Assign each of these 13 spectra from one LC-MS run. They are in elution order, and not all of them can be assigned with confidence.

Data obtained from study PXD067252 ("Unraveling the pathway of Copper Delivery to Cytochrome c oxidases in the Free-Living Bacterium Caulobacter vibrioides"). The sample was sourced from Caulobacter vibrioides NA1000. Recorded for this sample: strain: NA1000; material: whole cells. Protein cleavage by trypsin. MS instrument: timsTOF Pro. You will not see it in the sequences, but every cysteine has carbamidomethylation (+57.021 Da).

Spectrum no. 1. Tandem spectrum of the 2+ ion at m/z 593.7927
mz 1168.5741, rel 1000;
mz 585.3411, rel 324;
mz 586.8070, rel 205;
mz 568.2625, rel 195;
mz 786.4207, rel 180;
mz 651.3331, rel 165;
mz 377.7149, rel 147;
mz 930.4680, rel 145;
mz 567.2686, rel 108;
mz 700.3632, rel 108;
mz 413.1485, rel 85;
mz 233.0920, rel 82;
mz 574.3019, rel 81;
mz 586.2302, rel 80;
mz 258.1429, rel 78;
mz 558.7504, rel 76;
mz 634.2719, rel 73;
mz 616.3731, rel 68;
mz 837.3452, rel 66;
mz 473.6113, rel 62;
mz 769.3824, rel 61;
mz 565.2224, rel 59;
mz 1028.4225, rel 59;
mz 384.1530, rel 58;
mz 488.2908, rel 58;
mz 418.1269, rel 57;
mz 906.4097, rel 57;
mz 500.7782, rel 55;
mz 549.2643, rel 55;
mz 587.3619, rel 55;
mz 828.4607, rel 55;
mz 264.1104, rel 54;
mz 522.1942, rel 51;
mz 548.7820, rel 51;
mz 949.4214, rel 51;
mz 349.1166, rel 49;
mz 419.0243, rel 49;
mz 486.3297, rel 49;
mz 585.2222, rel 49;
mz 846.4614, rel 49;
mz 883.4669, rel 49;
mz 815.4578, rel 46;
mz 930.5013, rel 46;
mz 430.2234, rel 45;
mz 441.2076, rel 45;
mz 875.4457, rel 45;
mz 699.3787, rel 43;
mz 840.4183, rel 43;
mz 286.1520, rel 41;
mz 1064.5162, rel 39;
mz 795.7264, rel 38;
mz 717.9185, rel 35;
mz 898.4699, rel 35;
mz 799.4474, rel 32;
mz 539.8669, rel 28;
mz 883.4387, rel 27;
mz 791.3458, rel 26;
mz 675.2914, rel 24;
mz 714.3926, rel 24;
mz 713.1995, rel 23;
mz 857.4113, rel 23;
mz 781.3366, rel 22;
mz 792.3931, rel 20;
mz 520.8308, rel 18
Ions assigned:
a3	286.15
b4-NH3	384.15
y4	488.29
b6-NH3	585.22
y5	585.34
y6	699.38
y7-NH3	769.38
y7	786.42
y9	930.47
Possible identities:
- QQGSSNPN(+0.98)VVR: good, 90%
Monoisotopic mass: 1185.5738 Da
Explained intensity: 18%
Observed mass: 1185.571 Da

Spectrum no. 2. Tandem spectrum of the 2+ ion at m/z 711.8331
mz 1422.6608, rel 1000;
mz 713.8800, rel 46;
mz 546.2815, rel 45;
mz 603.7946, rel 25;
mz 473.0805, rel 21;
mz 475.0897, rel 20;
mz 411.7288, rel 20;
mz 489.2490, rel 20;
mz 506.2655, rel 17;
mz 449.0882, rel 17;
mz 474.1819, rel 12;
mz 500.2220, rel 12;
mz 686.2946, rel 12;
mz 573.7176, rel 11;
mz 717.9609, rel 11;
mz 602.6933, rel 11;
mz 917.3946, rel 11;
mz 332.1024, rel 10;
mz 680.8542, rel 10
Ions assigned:
b5	474.18
y4-NH3	489.25
y4	506.27
y10++	546.28
y11++	603.79
b9	917.39
precursor	1422.66
Possible identities:
- SQ(+0.98)DAAESARPYAR: good, 90%
Monoisotopic mass: 1421.6535 Da
Explained intensity: 85%
Observed mass: 1421.652 Da

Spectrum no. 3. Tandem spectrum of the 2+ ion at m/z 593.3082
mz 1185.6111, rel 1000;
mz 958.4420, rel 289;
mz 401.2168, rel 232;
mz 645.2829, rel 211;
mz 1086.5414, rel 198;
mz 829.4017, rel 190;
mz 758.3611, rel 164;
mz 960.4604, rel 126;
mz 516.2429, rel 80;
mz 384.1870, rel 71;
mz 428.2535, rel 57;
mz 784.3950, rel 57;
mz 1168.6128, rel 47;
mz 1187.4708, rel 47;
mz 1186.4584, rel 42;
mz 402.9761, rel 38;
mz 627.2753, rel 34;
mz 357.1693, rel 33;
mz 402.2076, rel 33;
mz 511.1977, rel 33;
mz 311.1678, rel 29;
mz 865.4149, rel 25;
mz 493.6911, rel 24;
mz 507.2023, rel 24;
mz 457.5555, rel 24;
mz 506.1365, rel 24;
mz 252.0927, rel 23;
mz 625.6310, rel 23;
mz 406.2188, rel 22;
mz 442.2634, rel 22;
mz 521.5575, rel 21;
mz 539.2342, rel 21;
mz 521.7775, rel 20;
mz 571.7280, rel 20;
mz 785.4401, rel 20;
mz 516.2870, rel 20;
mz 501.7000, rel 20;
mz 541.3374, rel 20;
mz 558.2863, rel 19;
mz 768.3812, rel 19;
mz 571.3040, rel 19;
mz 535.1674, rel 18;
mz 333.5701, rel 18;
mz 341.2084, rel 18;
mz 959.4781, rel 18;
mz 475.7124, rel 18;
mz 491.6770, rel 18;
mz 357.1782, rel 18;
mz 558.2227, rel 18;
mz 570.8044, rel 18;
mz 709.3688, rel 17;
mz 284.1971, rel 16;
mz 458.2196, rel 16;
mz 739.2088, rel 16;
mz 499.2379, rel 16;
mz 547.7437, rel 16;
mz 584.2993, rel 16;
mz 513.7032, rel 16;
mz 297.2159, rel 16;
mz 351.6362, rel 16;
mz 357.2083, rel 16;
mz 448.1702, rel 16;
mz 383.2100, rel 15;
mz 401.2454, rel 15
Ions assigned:
b3	357.21
y3-NH3	384.19
y3	401.22
b4	428.25
KEAI internal	442.26
y4	516.24
b5	541.34
precursor-H2O++	584.30
y5-H2O	627.28
y5	645.28
y6	758.36
b7-NH3	768.38
y7	829.40
b8-NH3	865.41
y8	958.44
y9	1086.54
precursor	1185.61
Possible identities:
- VKEAIEDPQ(+0.98)R: tentative, 50%
- VKEALEDPQ(+0.98)R: tentative, 50%
The sequence fits with Ile and with Leu.
Observed mass: 1184.602 Da

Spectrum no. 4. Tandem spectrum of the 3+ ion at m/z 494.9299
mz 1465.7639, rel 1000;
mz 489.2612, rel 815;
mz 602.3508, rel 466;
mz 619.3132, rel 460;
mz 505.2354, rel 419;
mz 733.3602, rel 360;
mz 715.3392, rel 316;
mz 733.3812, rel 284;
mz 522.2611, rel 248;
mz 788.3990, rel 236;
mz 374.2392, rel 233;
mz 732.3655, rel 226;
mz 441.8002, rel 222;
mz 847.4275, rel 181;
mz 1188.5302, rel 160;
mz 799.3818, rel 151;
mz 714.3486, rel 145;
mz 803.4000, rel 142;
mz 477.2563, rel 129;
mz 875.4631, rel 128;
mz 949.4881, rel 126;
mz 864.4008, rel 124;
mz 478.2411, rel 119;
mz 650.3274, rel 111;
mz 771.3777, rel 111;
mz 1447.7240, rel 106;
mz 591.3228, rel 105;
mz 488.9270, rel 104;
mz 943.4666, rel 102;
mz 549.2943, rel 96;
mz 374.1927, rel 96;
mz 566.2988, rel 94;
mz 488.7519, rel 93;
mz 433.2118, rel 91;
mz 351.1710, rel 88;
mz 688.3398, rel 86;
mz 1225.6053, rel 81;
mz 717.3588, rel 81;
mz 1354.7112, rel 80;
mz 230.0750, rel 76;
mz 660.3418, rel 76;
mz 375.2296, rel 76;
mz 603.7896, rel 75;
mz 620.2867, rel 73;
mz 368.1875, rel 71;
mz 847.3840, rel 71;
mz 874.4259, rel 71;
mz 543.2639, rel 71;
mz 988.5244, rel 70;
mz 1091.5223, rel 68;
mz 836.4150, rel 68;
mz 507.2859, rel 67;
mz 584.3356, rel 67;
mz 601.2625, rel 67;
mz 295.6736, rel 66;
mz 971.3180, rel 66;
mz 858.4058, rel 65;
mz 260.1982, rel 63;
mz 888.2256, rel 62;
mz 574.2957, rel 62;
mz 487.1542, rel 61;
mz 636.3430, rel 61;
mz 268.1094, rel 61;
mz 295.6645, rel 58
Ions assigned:
y2	260.20
b3-H2O	368.19
y3	374.24
b8-H2O++	488.75
precursor-H2O+++	488.93
y4	489.26
y9++	549.29
y5	602.35
b10-NH3++	603.79
b5-NH3	619.31
b5	636.34
b6-H2O	732.37
b6-NH3	733.36
y6	733.38
y7	847.43
b7-NH3	864.40
b9-H2O	1091.52
y11	1354.71
Possible identities:
- QKEHLNMLN(+0.98)NLK: good, 95%
- QKEHLNMLNN(+0.98)LK: speculative, 5%
The peaks do not settle the modification site.
Monoisotopic mass: 1481.7660 Da
Explained intensity: 39%
Observed mass: 1481.768 Da

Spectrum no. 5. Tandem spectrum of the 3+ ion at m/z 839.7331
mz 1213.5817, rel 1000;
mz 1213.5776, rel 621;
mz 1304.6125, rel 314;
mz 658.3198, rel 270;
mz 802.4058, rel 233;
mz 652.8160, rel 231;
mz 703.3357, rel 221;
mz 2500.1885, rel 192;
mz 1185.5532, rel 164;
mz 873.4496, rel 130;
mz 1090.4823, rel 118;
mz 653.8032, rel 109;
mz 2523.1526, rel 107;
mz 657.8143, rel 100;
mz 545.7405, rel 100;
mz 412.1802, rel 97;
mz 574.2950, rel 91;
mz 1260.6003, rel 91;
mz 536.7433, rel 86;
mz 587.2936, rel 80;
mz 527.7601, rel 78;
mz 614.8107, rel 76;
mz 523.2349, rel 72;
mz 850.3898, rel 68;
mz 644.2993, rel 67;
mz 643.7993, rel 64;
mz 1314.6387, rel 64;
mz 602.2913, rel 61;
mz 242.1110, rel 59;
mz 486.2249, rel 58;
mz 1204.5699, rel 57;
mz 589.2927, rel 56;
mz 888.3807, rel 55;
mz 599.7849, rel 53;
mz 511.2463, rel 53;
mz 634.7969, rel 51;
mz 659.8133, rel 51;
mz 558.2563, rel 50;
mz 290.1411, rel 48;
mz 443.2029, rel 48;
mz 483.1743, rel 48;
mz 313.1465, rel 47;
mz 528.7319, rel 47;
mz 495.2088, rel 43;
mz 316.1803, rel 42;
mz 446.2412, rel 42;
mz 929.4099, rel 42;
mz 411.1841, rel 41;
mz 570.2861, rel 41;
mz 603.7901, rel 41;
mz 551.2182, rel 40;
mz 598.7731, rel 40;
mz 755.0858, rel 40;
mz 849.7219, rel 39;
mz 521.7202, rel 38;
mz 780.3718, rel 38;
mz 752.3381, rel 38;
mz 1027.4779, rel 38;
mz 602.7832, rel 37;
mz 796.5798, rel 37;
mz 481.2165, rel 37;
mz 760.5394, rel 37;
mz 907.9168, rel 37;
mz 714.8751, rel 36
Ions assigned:
y2	290.14
PDQA internal	412.18
b4-NH3	443.20
y4	446.24
b9-H2O++	486.22
b10-H2O++	536.74
b10++	545.74
y5	574.30
y11-NH3++	598.77
b11++	602.29
b12-H2O++	643.80
b12-NH3++	644.30
b12++	652.82
y12++	657.81
y6	703.34
y7	802.41
y8	873.45
b8	888.38
b17++	907.92
b19-H2O++	1027.48
b10	1090.48
b11-H2O	1185.55
y11	1213.58
b12	1304.61
y12	1314.64
Possible identities:
- KAMEQQN(+0.98)GTTLTPDQAVEQGVDR: fair, 70%
- KAMEQQ(+0.98)NGTTLTPDQAVEQGVDR: speculative, 10%
- KAMEQ(+0.98)QNGTTLTPDQAVEQGVDR: speculative, 10%
The peaks do not settle the modification site.
Observed mass: 2516.177 Da

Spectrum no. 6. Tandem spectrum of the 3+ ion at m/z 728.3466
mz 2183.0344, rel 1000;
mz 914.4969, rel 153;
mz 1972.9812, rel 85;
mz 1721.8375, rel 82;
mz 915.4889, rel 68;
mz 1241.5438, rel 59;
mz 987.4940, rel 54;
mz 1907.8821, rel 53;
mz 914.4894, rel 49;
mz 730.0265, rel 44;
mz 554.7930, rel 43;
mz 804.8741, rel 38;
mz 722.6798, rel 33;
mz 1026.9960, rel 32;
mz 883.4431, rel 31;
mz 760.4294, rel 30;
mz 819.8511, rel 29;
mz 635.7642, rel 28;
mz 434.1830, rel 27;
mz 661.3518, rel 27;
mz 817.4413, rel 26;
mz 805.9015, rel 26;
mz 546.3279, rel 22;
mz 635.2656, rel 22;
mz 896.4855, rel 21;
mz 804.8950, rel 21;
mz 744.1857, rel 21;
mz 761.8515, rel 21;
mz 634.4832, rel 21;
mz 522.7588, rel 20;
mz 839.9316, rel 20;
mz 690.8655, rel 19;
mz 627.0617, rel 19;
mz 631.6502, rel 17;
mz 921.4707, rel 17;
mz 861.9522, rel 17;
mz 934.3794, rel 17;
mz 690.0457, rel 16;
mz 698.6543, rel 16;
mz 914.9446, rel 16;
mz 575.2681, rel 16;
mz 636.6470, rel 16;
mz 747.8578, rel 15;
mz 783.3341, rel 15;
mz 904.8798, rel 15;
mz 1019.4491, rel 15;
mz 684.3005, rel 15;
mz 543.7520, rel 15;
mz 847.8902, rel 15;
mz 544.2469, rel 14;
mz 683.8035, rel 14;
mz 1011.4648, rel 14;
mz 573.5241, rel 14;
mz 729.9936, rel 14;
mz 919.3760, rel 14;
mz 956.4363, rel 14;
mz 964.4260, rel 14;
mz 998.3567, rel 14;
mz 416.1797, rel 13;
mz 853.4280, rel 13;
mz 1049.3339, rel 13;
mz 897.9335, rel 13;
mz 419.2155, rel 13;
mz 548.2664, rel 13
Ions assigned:
y5	546.33
y11++	554.79
b5	575.27
b12++	635.27
b12++ isotope	635.76
y6	661.35
b13++	683.80
b13++ isotope	684.30
precursor-NH3+++	722.68
y14++	747.86
y7	760.43
b15++	761.85
y16++	804.90
y8	817.44
y9-H2O	896.49
y9	914.50
y17	1721.84
precursor	2183.03
Possible identities:
- MGSWLGGDRDGHPGVN(+0.98)GQTLK: good, 90%
Monoisotopic mass: 2182.0226 Da
Explained intensity: 59%
Observed mass: 2182.018 Da

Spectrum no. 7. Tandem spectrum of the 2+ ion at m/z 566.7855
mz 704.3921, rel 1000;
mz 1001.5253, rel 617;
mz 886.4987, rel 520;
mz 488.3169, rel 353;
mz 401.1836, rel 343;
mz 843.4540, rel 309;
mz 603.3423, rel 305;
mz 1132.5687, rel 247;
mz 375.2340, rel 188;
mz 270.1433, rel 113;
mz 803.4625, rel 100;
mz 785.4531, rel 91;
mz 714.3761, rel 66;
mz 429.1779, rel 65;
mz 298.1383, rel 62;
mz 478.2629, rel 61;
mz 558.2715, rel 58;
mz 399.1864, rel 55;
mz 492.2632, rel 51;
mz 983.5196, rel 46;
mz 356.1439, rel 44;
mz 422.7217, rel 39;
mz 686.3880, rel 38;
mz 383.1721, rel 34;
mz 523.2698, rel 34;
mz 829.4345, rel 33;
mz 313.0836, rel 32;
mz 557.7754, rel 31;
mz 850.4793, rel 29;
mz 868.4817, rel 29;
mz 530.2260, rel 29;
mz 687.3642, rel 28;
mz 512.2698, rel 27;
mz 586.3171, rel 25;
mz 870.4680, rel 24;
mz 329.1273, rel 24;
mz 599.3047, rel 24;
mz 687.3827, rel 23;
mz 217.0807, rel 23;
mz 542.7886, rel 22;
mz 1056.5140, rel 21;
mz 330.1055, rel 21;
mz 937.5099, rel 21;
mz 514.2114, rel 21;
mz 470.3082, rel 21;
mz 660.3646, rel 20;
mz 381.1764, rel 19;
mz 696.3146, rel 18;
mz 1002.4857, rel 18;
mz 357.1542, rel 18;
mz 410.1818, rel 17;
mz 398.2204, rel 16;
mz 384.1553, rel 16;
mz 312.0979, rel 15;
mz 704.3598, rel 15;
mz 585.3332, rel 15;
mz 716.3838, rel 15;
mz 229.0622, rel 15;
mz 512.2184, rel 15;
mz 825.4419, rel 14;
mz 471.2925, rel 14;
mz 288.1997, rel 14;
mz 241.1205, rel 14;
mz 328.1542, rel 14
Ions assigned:
TD internal	217.08
b2-H2O	229.06
y2	288.20
DT(-18.01)V internal	298.14
b3-H2O	312.10
b3	330.11
y3	375.23
DT(-18.01)VT internal	399.19
a4	401.18
b4	429.18
y4-H2O	470.31
y4-NH3	471.29
y4	488.32
y9-H2O++	492.26
b5-H2O	512.22
b5	530.23
precursor-H2O++	557.78
precursor-NH3++	558.27
y5-H2O	585.33
y5-NH3	586.32
y5	603.34
y6-H2O	686.39
y6-NH3	687.36
y6	704.39
y7-H2O	785.45
y7	803.46
y8-H2O	868.48
y8	886.50
y9-H2O	983.52
y9	1001.53
precursor	1132.57
Possible identities:
- MDT(-18.01)VTDLSLR: good, 90%
Monoisotopic mass: 1131.5594 Da
Explained intensity: 78%
Observed mass: 1131.556 Da

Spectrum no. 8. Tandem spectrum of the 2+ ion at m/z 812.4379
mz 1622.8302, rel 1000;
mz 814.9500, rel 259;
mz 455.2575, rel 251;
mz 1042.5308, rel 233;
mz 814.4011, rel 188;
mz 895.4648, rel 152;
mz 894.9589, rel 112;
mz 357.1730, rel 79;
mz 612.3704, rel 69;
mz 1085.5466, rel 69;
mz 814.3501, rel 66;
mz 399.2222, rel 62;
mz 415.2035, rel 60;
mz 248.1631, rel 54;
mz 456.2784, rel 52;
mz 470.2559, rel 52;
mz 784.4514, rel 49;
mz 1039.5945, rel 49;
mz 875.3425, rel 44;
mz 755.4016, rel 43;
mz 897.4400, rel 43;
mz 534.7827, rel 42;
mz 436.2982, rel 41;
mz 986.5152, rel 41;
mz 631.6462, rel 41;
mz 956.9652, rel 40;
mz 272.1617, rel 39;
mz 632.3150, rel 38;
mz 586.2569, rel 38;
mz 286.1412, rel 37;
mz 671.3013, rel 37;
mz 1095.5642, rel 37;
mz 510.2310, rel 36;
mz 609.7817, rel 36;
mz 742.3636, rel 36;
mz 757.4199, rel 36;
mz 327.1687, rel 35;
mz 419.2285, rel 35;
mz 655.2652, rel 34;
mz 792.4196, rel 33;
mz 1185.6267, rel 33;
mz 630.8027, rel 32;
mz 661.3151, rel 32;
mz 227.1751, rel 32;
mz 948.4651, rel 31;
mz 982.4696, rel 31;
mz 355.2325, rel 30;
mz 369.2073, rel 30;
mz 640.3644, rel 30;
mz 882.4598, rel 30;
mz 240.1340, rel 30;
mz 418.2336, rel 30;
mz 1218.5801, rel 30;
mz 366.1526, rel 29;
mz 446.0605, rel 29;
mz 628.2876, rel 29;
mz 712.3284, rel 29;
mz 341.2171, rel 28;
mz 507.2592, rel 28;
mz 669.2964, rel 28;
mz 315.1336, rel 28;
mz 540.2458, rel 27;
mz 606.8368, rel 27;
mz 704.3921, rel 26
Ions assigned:
b2	227.18
y7-H2O++	369.21
y4	455.26
a6	612.37
b6	640.36
b7	755.40
Possible identities:
- ILIDGQDISNVPPNK selected as M+1: tentative, 45%
Observed mass: 1622.861 Da (M+1 peak)

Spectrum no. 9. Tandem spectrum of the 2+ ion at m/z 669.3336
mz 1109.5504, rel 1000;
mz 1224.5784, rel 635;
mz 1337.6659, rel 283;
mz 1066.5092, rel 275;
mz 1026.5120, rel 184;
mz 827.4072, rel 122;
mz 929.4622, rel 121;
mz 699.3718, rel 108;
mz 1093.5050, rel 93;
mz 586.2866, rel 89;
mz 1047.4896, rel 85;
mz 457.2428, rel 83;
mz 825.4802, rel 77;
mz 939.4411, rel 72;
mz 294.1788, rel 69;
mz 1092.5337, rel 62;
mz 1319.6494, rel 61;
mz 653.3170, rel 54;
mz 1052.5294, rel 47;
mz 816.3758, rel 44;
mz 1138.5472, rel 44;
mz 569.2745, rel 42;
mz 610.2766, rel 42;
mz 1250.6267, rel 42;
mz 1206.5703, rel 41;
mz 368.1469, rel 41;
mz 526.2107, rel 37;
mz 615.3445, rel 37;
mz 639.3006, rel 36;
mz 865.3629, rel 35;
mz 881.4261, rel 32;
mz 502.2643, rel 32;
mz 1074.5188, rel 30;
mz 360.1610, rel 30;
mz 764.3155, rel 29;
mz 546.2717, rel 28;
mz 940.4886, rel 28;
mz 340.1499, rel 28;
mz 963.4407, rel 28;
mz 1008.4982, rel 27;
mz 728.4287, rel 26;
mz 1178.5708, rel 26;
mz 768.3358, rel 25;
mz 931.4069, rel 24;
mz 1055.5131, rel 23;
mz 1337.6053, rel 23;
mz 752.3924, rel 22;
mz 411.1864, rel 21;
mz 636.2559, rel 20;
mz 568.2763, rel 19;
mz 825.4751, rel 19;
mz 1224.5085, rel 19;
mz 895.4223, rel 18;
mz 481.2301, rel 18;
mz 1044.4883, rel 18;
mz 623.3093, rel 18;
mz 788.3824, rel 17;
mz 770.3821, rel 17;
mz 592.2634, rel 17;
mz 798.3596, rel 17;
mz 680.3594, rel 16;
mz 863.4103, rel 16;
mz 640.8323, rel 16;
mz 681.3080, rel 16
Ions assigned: no assignments
Possible identities: no confident match
Observed mass: 1336.653 Da

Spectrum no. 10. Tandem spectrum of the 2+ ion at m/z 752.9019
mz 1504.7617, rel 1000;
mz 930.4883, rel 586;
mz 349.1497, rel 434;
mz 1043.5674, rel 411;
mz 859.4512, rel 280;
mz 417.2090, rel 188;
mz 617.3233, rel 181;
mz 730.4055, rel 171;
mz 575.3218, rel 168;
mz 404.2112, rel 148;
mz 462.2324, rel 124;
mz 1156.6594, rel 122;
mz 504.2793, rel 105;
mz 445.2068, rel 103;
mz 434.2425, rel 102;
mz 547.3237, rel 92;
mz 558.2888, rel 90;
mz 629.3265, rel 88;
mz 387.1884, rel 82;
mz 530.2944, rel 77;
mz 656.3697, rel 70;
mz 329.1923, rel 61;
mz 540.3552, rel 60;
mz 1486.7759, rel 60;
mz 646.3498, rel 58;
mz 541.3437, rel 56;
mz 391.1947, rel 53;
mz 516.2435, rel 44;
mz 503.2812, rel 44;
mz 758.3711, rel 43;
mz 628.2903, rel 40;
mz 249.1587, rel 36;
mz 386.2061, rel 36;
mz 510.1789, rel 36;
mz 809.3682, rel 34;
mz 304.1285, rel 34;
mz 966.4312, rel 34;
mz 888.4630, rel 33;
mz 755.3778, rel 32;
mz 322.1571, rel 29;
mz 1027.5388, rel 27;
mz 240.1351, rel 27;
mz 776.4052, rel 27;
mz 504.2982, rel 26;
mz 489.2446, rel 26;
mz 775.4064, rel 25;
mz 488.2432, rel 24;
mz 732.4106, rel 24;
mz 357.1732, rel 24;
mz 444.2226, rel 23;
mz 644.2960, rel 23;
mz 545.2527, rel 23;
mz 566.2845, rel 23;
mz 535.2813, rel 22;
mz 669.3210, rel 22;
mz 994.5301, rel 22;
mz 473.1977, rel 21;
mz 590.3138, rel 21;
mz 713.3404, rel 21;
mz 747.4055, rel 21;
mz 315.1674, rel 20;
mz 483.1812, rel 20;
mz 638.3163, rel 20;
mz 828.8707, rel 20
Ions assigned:
b3	349.15
EIN internal	357.17
y3-H2O	386.21
y3-NH3	387.19
NYL internal	391.19
y3	404.21
b4-H2O	444.22
b4-NH3	445.21
b4	462.23
y4	503.28
NYLL internal	504.28
a5	547.32
b5-NH3	558.29
b5	575.32
y5	617.32
b6-NH3	629.33
b6	646.35
y6	730.41
a7	747.41
b7-NH3	758.37
b7	775.41
y7	859.45
y8	930.49
y9	1043.57
y10	1156.66
Possible identities:
- ANYLLAEINVQEK: firm, 98%
Monoisotopic mass: 1503.7933 Da
Explained intensity: 59%
Observed mass: 1503.789 Da

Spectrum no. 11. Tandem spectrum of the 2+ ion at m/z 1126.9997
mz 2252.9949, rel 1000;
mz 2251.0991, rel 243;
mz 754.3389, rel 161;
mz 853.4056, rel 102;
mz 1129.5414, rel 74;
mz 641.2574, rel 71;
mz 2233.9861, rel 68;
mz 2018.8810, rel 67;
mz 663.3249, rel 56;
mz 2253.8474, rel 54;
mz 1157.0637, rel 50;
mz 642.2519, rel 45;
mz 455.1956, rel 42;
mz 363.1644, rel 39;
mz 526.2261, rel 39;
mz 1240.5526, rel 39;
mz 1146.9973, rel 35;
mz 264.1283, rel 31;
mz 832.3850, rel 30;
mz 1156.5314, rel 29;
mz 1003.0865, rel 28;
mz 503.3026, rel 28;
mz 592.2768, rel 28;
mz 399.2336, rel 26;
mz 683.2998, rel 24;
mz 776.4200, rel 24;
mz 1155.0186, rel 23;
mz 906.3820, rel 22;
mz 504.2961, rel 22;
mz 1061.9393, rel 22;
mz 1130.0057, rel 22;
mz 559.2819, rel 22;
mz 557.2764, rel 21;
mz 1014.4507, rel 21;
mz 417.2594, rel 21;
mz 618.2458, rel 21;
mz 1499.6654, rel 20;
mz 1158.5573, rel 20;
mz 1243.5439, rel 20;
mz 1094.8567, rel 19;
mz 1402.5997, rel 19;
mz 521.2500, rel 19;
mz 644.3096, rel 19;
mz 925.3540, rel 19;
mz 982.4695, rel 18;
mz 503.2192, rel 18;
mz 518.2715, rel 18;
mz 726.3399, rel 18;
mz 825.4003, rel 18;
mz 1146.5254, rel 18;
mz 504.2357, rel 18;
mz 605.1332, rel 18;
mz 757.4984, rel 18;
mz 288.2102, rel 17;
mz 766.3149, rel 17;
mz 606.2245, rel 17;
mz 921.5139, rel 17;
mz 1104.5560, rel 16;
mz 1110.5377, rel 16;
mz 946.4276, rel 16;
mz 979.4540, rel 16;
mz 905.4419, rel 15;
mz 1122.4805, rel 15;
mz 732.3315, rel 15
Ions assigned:
b3	363.16
y4-NH3	399.23
y5	503.30
b4	526.23
b5	641.26
y6	663.32
a6	726.34
b6	754.34
y7	776.42
b7	853.41
y8	905.44
y11	1240.55
y13	1499.67
y17	2018.88
precursor	2252.99
Possible identities:
- AYQYDIVCN(+0.98)GYELCSGAIR: good, 90%
Monoisotopic mass: 2251.9878 Da
Explained intensity: 54%
Observed mass: 2251.985 Da

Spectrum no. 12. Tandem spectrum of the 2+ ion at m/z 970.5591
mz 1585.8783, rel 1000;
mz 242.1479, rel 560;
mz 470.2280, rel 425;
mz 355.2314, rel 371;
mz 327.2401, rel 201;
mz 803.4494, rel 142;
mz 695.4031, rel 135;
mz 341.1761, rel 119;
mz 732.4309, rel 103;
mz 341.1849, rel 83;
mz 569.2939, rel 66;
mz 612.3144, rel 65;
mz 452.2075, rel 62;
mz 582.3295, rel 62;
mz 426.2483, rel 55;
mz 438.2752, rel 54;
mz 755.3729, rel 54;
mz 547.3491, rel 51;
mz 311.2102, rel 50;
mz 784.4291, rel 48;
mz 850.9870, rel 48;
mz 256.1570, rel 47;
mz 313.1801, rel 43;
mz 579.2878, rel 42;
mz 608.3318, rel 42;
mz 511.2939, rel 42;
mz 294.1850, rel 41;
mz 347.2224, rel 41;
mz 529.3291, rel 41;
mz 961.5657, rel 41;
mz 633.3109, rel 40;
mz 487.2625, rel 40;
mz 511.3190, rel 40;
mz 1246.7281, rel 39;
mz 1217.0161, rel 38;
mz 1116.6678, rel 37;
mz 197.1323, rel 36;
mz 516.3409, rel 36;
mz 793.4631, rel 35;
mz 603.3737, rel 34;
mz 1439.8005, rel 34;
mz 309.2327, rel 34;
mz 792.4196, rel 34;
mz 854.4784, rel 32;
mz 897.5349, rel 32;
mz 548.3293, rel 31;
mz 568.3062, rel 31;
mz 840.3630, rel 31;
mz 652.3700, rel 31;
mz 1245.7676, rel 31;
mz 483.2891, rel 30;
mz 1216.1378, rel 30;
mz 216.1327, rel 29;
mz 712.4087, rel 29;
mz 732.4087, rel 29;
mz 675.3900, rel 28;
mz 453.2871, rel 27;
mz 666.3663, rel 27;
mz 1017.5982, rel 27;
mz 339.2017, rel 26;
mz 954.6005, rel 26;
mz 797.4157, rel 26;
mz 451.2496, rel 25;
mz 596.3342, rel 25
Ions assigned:
b3	242.15
y3	347.22
b4	355.23
y5-H2O	529.33
y5	547.35
b7	596.33
y6	675.39
b8	695.40
y7	732.43
y16-H2O++	784.43
y8	803.45
precursor-H2O++	961.57
y10	1017.60
y11	1116.67
y16	1585.88
Possible identities:
- AVAIPSGVQ(+0.98)VTLAGQTVTVK: firm, 98%
Monoisotopic mass: 1939.0990 Da
Explained intensity: 51%
Observed mass: 1939.104 Da

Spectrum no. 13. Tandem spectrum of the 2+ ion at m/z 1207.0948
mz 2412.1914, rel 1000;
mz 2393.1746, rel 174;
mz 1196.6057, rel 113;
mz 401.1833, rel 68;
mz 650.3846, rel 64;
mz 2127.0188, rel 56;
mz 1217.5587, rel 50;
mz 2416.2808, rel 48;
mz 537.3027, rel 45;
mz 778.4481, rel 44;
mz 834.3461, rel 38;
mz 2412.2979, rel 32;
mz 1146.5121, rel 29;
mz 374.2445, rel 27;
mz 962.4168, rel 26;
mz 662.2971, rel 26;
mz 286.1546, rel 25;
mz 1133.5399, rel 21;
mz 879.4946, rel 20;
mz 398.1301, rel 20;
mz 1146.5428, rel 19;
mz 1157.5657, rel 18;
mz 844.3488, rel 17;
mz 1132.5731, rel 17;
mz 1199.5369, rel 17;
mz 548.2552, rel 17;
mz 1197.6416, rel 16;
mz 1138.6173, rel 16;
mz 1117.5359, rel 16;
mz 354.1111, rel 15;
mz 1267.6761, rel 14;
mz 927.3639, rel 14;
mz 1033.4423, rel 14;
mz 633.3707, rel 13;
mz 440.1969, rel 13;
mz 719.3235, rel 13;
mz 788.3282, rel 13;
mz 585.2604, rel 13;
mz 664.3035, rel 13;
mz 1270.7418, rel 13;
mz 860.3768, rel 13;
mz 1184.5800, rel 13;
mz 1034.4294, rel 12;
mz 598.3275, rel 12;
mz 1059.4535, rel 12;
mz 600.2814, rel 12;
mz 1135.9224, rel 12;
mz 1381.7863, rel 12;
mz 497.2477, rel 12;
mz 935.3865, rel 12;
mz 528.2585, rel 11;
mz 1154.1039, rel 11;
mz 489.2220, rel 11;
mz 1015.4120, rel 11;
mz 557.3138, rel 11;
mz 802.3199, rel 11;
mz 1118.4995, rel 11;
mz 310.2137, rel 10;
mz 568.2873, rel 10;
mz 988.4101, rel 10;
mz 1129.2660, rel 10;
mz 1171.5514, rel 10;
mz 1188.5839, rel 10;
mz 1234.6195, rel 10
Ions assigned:
b2	286.15
y3	374.24
b3	401.18
y4	537.30
b4	548.26
y11++	598.33
y5-NH3	633.37
y5	650.38
b5	662.30
b6	719.32
y6	778.45
b7	834.35
y7	879.49
b9	962.42
b10-H2O	1015.41
b10	1033.44
y10	1138.62
b11	1146.51
b12-H2O	1199.54
b12	1217.56
y21	2127.02
precursor	2412.19
Possible identities:
- VWDFNGDGAALAGGTTTQLYNLK selected as M+1: firm, 99%
Monoisotopic mass: 2411.1757 Da
Explained intensity: 65%
Observed mass: 2412.175 Da (M+1 peak)